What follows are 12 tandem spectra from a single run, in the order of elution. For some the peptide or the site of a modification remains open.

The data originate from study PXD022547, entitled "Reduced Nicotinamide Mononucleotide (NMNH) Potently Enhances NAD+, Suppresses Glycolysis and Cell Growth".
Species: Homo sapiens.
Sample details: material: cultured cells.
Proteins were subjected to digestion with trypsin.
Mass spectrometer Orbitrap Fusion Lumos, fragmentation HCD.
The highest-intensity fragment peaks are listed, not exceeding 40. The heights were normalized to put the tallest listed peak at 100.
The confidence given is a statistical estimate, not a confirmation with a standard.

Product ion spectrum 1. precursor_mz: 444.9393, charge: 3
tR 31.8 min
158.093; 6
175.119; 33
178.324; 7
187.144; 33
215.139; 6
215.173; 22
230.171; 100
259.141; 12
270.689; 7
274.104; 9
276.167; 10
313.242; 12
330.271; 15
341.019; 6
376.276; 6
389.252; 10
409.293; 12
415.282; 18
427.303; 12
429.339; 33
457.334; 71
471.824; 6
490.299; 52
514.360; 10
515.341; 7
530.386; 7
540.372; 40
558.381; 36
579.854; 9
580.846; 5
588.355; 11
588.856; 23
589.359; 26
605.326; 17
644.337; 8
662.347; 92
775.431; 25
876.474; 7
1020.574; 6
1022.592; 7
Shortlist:
- K(tmt)VTLGDTLTR: very likely
- (tmt)-KVTLGDTLTR: long shot
The peaks do not settle the modification site.
Molecular formula: C55[13C]4H106N15[15N]O18
Explained intensity: 77%
Species: Homo sapiens
Peaks accounted for, taking the likeliest candidate:
158.093; 6 y_1-NH3
175.119; 33 y_1
178.324; 7 ?
187.144; 33 int TL-CO
215.139; 6 int TL
215.173; 22 ?
230.171; 100 tag ion
259.141; 12 y_2-NH3
270.689; 7 b_3-H2O++
274.104; 9 int GDT
276.167; 10 y_2
313.242; 12 ?
330.271; 15 a_1
341.019; 6 ?
376.276; 6 ?
389.252; 10 y_3
409.293; 12 ?
415.282; 18 ?
427.303; 12 ?
429.339; 33 a_2
457.334; 71 b_2
471.824; 6 ?
490.299; 52 y_4
514.360; 10 ?
515.341; 7 ?
530.386; 7 a_3
540.372; 40 b_3-H2O
558.381; 36 b_3
579.854; 9 b_9++
580.846; 5 ?
588.355; 11 ?
588.856; 23 ?
589.359; 26 ?
605.326; 17 y_5
644.337; 8 y_6-H2O
662.347; 92 y_6
775.431; 25 y_7
876.474; 7 y_8
1020.574; 6 ?
1022.592; 7 ?

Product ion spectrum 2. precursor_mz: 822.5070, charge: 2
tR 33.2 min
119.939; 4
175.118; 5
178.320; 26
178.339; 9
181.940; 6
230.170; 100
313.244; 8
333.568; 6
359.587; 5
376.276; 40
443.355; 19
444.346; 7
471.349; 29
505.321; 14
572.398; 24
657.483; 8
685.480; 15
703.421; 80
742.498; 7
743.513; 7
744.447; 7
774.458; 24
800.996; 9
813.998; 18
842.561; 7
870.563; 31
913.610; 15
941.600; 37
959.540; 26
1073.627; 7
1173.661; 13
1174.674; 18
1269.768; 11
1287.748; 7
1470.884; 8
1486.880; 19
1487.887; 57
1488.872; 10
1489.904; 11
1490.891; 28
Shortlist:
- K(tmt)ITIGQAPTEK(tmt): very likely
Molecular formula: C68[13C]8H132N16[15N]2O21
Explained intensity: 66%
Species: Homo sapiens
Peaks accounted for:
119.939; 4 ?
175.118; 5 ?
178.320; 26 ?
178.339; 9 ?
181.940; 6 ?
230.170; 100 tag ion
313.244; 8 ?
333.568; 6 ?
359.587; 5 ?
376.276; 40 y_1
443.355; 19 a_2
444.346; 7 ?
471.349; 29 b_2
505.321; 14 y_2
572.398; 24 b_3
657.483; 8 a_4
685.480; 15 b_4
703.421; 80 y_4
742.498; 7 b_5
743.513; 7 ?
744.447; 7 ?
774.458; 24 y_5
800.996; 9 ?
813.998; 18 prec-NH3++
842.561; 7 ?
870.563; 31 b_6
913.610; 15 a_7
941.600; 37 b_7
959.540; 26 y_7
1073.627; 7 ?
1173.661; 13 y_9
1174.674; 18 y_9 isotope
1269.768; 11 ?
1287.748; 7 ?
1470.884; 8 ?
1486.880; 19 ?
1487.887; 57 ?
1488.872; 10 ?
1489.904; 11 ?
1490.891; 28 ?

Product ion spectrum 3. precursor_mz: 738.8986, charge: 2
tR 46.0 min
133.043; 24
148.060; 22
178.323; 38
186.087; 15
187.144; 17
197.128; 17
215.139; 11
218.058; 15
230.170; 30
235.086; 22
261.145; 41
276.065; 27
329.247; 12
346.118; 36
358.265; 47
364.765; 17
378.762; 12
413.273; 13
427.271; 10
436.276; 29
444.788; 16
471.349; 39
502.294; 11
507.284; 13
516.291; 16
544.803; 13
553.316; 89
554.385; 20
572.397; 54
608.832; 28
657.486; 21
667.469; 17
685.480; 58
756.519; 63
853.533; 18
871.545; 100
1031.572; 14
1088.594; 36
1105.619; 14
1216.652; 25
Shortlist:
- K(tmt)ITIADC(cam)GQLE: near certain
Molecular formula: C60[13C]4H110N15[15N]O21S
Explained intensity: 75%
Species: Homo sapiens
Peaks accounted for:
133.043; 24 imm(C(cam))
148.060; 22 y_1
178.323; 38 ?
186.087; 15 int GQ
187.144; 17 int IT-CO
197.128; 17 int IT-H2O
215.139; 11 int IT
218.058; 15 int C(cam)G
230.170; 30 tag ion
235.086; 22 ?
261.145; 41 y_2
276.065; 27 int DC(cam)
329.247; 12 ?
346.118; 36 int C(cam)GQ
358.265; 47 ?
364.765; 17 ?
378.762; 12 b_5++
413.273; 13 ?
427.271; 10 b_6-H2O++
436.276; 29 b_6++
444.788; 16 ?
471.349; 39 b_2
502.294; 11 ?
507.284; 13 b_7-H2O++
516.291; 16 b_7++
544.803; 13 b_8++
553.316; 89 ?
554.385; 20 b_3-H2O
572.397; 54 b_3
608.832; 28 b_9++
657.486; 21 a_4
667.469; 17 b_4-H2O
685.480; 58 b_4
756.519; 63 b_5
853.533; 18 b_6-H2O
871.545; 100 b_6
1031.572; 14 b_7
1088.594; 36 b_8
1105.619; 14 ?
1216.652; 25 b_9

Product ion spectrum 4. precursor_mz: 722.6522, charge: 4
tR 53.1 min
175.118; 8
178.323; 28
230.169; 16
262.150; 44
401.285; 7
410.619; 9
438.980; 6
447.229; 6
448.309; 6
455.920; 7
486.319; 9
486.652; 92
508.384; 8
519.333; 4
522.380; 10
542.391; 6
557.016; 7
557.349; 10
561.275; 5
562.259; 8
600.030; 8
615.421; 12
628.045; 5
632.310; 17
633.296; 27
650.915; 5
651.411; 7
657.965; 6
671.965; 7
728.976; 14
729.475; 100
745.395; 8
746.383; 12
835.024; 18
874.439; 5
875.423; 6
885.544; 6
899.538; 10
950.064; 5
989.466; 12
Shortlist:
- (tmt)-K(tmt)K(tmt)VWLDPNETNEIANAN(deam)SR: toss-up
- (tmt)-K(tmt)K(tmt)VWLDPNETNEIAN(deam)ANSR: long shot
- (tmt)-K(tmt)K(tmt)VWLDPNETN(deam)EIANANSR: long shot
The peaks do not settle the modification site.
Species: Homo sapiens
Peaks accounted for, taking the likeliest candidate:
175.118; 8 y_1
178.323; 28 ?
230.169; 16 tag ion
262.150; 44 y_2
401.285; 7 ?
410.619; 9 b_4+++
438.980; 6 ?
447.229; 6 ?
448.309; 6 b_5+++
455.920; 7 ?
486.319; 9 ?
486.652; 92 b_6+++
508.384; 8 ?
519.333; 4 ?
522.380; 10 b_3++
542.391; 6 ?
557.016; 7 b_8+++
557.349; 10 b_8+++ isotope
561.275; 5 ?
562.259; 8 y_5
600.030; 8 b_9+++
615.421; 12 b_4++
628.045; 5 ?
632.310; 17 ?
633.296; 27 y_6
650.915; 5 ?
651.411; 7 ?
657.965; 6 ?
671.965; 7 b_5++
728.976; 14 ?
729.475; 100 b_6++
745.395; 8 ?
746.383; 12 y_7
835.024; 18 b_8++
874.439; 5 ?
875.423; 6 y_8
885.544; 6 ?
899.538; 10 b_9++
950.064; 5 b_10++
989.466; 12 y_9

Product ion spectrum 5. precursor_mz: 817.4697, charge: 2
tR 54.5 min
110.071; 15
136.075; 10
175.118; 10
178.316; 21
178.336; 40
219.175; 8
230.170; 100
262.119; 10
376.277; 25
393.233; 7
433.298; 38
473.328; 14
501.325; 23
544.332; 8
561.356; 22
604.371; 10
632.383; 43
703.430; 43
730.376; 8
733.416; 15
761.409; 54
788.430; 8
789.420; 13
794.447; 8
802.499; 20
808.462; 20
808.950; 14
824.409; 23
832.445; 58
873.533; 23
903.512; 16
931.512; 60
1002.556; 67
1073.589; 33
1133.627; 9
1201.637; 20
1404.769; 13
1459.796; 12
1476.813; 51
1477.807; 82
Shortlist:
- (tmt)-K(lac)AMEAVAAQGK(tmt): likely
Peaks accounted for:
110.071; 15 ?
136.075; 10 ?
175.118; 10 ?
178.316; 21 ?
178.336; 40 ?
219.175; 8 ?
230.170; 100 tag ion
262.119; 10 ?
376.277; 25 y_1
393.233; 7 ?
433.298; 38 y_2
473.328; 14 a_2
501.325; 23 b_2
544.332; 8 y_3-NH3
561.356; 22 y_3
604.371; 10 a_3
632.383; 43 ?
703.430; 43 y_5
730.376; 8 ?
733.416; 15 a_4
761.409; 54 b_4
788.430; 8 ?
789.420; 13 ?
794.447; 8 ?
802.499; 20 y_6
808.462; 20 prec-H2O++
808.950; 14 prec-NH3++
824.409; 23 ?
832.445; 58 b_5
873.533; 23 y_7
903.512; 16 ?
931.512; 60 b_6
1002.556; 67 b_7
1073.589; 33 b_8
1133.627; 9 y_9
1201.637; 20 b_9
1404.769; 13 ?
1459.796; 12 ?
1476.813; 51 ?
1477.807; 82 ?

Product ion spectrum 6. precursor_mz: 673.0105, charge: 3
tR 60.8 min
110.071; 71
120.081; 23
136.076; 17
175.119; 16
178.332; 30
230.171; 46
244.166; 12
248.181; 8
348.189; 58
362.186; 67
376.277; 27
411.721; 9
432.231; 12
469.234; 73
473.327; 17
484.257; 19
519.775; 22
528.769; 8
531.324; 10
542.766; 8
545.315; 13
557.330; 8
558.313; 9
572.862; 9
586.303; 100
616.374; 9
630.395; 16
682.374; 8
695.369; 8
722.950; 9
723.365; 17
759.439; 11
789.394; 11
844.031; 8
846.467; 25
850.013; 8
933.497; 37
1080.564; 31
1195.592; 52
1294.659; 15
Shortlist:
- (tmt)-DSPGHVDFSSEVTAALR: near certain
Molecular formula: C84[13C]4H138N23[15N]O30
Explained intensity: 68%
Species: Homo sapiens
Cleavage: one end was not made by the enzyme
Peaks accounted for:
110.071; 71 imm(H)
120.081; 23 imm(F)
136.076; 17 ?
175.119; 16 y_1
178.332; 30 ?
230.171; 46 tag ion
244.166; 12 ?
248.181; 8 ?
348.189; 58 ?
362.186; 67 b_5++
376.277; 27 ?
411.721; 9 b_6++
432.231; 12 b_2
469.234; 73 b_7++
473.327; 17 ?
484.257; 19 ?
519.775; 22 ?
528.769; 8 ?
531.324; 10 y_5
542.766; 8 b_8++
545.315; 13 ?
557.330; 8 ?
558.313; 9 ?
572.862; 9 ?
586.303; 100 b_4
616.374; 9 ?
630.395; 16 y_6
682.374; 8 ?
695.369; 8 a_5
722.950; 9 ?
723.365; 17 b_5
759.439; 11 y_7
789.394; 11 ?
844.031; 8 ?
846.467; 25 y_8
850.013; 8 ?
933.497; 37 y_9
1080.564; 31 y_10
1195.592; 52 y_11
1294.659; 15 y_12

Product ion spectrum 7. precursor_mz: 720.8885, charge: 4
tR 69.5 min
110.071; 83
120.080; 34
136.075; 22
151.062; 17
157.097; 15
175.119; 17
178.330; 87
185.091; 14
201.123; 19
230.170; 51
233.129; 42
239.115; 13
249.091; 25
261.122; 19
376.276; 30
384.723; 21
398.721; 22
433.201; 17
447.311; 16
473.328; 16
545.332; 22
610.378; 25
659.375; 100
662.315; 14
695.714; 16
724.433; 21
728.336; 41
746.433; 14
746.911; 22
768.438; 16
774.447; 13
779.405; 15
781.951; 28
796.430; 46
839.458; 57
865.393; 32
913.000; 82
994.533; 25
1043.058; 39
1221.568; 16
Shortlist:
- (tmt)-MALNHPYFN(deam)DLDNQIK(tmt)K(tmt)M: near certain
Molecular formula: C121[13C]12H209N28[15N]3O35S2
Explained intensity: 63%
Species: Homo sapiens
Peaks accounted for:
110.071; 83 imm(H)
120.080; 34 imm(F)
136.075; 22 imm(Y)
151.062; 17 ?
157.097; 15 ?
175.119; 17 ?
178.330; 87 ?
185.091; 14 ?
201.123; 19 ?
230.170; 51 tag ion
233.129; 42 int PY-CO
239.115; 13 ?
249.091; 25 ?
261.122; 19 int PY
376.276; 30 ?
384.723; 21 ?
398.721; 22 b_5++
433.201; 17 ?
447.311; 16 ?
473.328; 16 ?
545.332; 22 b_3
610.378; 25 y_6++
659.375; 100 b_4
662.315; 14 ?
695.714; 16 y_13+++
724.433; 21 y_8++
728.336; 41 ?
746.433; 14 ?
746.911; 22 ?
768.438; 16 a_5
774.447; 13 ?
779.405; 15 y_15+++
781.951; 28 y_9++
796.430; 46 b_5
839.458; 57 y_10++
865.393; 32 ?
913.000; 82 y_11++
994.533; 25 y_12++
1043.058; 39 y_13++
1221.568; 16 ?

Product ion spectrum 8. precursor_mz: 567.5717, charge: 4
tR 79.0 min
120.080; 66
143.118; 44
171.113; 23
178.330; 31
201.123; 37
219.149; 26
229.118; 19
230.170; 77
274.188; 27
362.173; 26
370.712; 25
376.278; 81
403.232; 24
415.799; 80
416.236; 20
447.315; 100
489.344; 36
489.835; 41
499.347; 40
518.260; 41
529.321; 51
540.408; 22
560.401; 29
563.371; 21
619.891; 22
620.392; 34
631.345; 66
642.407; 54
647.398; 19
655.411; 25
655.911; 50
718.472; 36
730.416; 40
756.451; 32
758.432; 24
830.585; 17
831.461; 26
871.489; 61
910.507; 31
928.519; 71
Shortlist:
- ITSEAEDLVANFFPK(tmt)K(tmt): likely
Peaks accounted for:
120.080; 66 imm(F)
143.118; 44 ?
171.113; 23 ?
178.330; 31 ?
201.123; 37 ?
219.149; 26 ?
229.118; 19 ?
230.170; 77 tag ion
274.188; 27 ?
362.173; 26 ?
370.712; 25 ?
376.278; 81 y_1
403.232; 24 ?
415.799; 80 y_3++
416.236; 20 ?
447.315; 100 ?
489.344; 36 ?
489.835; 41 ?
499.347; 40 ?
518.260; 41 ?
529.321; 51 ?
540.408; 22 ?
560.401; 29 ?
563.371; 21 ?
619.891; 22 y_6++
620.392; 34 ?
631.345; 66 ?
642.407; 54 ?
647.398; 19 ?
655.411; 25 y_7++
655.911; 50 ?
718.472; 36 ?
730.416; 40 ?
756.451; 32 ?
758.432; 24 ?
830.585; 17 y_3
831.461; 26 ?
871.489; 61 ?
910.507; 31 ?
928.519; 71 ?

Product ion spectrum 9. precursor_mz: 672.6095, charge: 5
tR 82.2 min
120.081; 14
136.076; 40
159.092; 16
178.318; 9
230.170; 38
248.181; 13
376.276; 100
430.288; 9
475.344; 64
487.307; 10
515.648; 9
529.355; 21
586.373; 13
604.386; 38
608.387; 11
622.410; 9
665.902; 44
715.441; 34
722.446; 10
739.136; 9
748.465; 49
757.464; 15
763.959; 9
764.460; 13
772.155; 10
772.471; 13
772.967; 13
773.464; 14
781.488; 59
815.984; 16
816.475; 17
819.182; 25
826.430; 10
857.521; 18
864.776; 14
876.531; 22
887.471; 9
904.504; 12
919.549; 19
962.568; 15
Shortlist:
- (tmt)-SLVLDTK(tmt)DLTIEK(tmt)VVIN(deam)GQEVK(tmt): likely
- (tmt)-SLVLDTK(tmt)DLTIEK(tmt)VVINGQ(deam)EVK(tmt): long shot
The peaks do not settle the modification site.
Species: Homo sapiens
Peaks accounted for, taking the likeliest candidate:
120.081; 14 ?
136.076; 40 ?
159.092; 16 ?
178.318; 9 ?
230.170; 38 tag ion
248.181; 13 ?
376.276; 100 y_1
430.288; 9 b_2
475.344; 64 y_2
487.307; 10 int EK(tmt)
515.648; 9 ?
529.355; 21 b_3
586.373; 13 y_3-H2O
604.386; 38 y_3
608.387; 11 b_7++
622.410; 9 ?
665.902; 44 b_8++
715.441; 34 b_13+++
722.446; 10 b_9++
739.136; 9 ?
748.465; 49 b_14+++
757.464; 15 b_5
763.959; 9 b_10-H2O++
764.460; 13 b_10-NH3++
772.155; 10 ?
772.471; 13 ?
772.967; 13 b_10++
773.464; 14 b_10++ isotope
781.488; 59 b_15+++
815.984; 16 ?
816.475; 17 ?
819.182; 25 b_16+++
826.430; 10 ?
857.521; 18 b_17+++
864.776; 14 ?
876.531; 22 b_18+++
887.471; 9 y_6-NH3
904.504; 12 ?
919.549; 19 ?
962.568; 15 ?

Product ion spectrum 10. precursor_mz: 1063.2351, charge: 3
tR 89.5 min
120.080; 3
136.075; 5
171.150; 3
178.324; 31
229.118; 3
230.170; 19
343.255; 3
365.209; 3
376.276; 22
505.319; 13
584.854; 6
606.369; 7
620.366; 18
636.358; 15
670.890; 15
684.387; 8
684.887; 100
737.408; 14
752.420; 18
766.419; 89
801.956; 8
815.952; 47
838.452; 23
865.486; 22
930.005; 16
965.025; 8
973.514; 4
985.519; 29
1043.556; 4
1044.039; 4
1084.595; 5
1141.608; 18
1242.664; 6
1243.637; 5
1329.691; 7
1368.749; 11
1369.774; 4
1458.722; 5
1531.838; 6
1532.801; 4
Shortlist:
- (tmt)-IK(tmt)WGD(-h2o)AGAEYVVESTGVFTTMEK(tmt): likely
Peaks accounted for:
120.080; 3 imm(F)
136.075; 5 imm(Y)
171.150; 3 ?
178.324; 31 ?
229.118; 3 int VE
230.170; 19 tag ion
343.255; 3 b_1
365.209; 3 ?
376.276; 22 y_1
505.319; 13 y_2
584.854; 6 b_7++
606.369; 7 ?
620.366; 18 b_8++
636.358; 15 y_3
670.890; 15 ?
684.387; 8 ?
684.887; 100 b_9++
737.408; 14 y_4
752.420; 18 ?
766.419; 89 b_10++
801.956; 8 ?
815.952; 47 b_11++
838.452; 23 y_5
865.486; 22 b_12++
930.005; 16 b_13++
965.025; 8 b_14-NH3++
973.514; 4 b_14++
985.519; 29 y_6
1043.556; 4 b_16-H2O++
1044.039; 4 b_16-NH3++
1084.595; 5 y_7
1141.608; 18 y_8
1242.664; 6 y_9
1243.637; 5 ?
1329.691; 7 y_10
1368.749; 11 b_9
1369.774; 4 ?
1458.722; 5 y_11
1531.838; 6 b_10
1532.801; 4 ?

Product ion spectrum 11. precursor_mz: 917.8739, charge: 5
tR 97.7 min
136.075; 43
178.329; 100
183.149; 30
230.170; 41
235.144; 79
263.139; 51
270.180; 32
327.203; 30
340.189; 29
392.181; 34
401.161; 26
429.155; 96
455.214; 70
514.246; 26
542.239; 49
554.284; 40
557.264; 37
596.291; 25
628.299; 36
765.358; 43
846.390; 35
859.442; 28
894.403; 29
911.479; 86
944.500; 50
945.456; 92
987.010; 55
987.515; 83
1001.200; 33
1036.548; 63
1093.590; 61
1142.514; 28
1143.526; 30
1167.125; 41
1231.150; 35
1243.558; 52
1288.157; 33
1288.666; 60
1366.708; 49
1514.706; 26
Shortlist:
- YVEPIEDVPC(cam)GNIVGLVGVDQFLVK(tmt)TGTITTFEHAHNMR: very likely
Molecular formula: C202[13C]4H323N52[15N]O61S2
Explained intensity: 69%
Species: Homo sapiens
Peaks accounted for:
136.075; 43 imm(Y)
178.329; 100 ?
183.149; 30 ?
230.170; 41 tag ion
235.144; 79 a_2
263.139; 51 b_2
270.180; 32 int IVG
327.203; 30 int NIV
340.189; 29 int EPI
392.181; 34 b_3
401.161; 26 ?
429.155; 96 int PC(cam)GN
455.214; 70 int PIED
514.246; 26 ?
542.239; 49 int PC(cam)GNI
554.284; 40 int PIEDV
557.264; 37 y_4
596.291; 25 ?
628.299; 36 y_5
765.358; 43 y_6
846.390; 35 b_7
859.442; 28 ?
894.403; 29 y_7
911.479; 86 ?
944.500; 50 ?
945.456; 92 b_8
987.010; 55 y_15++
987.515; 83 y_15++ isotope
1001.200; 33 ?
1036.548; 63 y_16++
1093.590; 61 ?
1142.514; 28 y_9
1143.526; 30 y_9 isotope
1167.125; 41 ?
1231.150; 35 ?
1243.558; 52 y_10
1288.157; 33 y_20++
1288.666; 60 y_20++ isotope
1366.708; 49 ?
1514.706; 26 y_13

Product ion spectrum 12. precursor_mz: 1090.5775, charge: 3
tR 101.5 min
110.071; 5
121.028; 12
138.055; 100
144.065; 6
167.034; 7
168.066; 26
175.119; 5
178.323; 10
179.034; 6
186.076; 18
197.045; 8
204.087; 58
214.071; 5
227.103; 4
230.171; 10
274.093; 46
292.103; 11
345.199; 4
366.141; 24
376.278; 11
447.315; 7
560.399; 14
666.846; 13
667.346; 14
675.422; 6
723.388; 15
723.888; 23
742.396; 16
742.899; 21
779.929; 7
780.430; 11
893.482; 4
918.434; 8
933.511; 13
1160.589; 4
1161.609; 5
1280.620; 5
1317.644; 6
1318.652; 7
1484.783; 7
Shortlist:
- (tmt)-DPVRDFPFELIPEPPEGGLPGPWALHR as its M+2 isotope: very likely
Molecular formula: C151[13C]4H228N37[15N]O40
Explained intensity: 27%
Species: Homo sapiens
Peaks accounted for:
110.071; 5 imm(H)
121.028; 12 ?
138.055; 100 ?
144.065; 6 ?
167.034; 7 ?
168.066; 26 ?
175.119; 5 y_1
178.323; 10 ?
179.034; 6 ?
186.076; 18 ?
197.045; 8 ?
204.087; 58 ?
214.071; 5 ?
227.103; 4 ?
230.171; 10 tag ion
274.093; 46 ?
292.103; 11 ?
345.199; 4 b_1
366.141; 24 ?
376.278; 11 ?
447.315; 7 ?
560.399; 14 ?
666.846; 13 b_9++
667.346; 14 b_9++ isotope
675.422; 6 ?
723.388; 15 b_10++
723.888; 23 b_10++ isotope
742.396; 16 y_14++
742.899; 21 y_14++ isotope
779.929; 7 b_11++
780.430; 11 b_11++ isotope
893.482; 4 ?
918.434; 8 ?
933.511; 13 y_8
1160.589; 4 ?
1161.609; 5 ?
1280.620; 5 ?
1317.644; 6 ?
1318.652; 7 ?
1484.783; 7 ?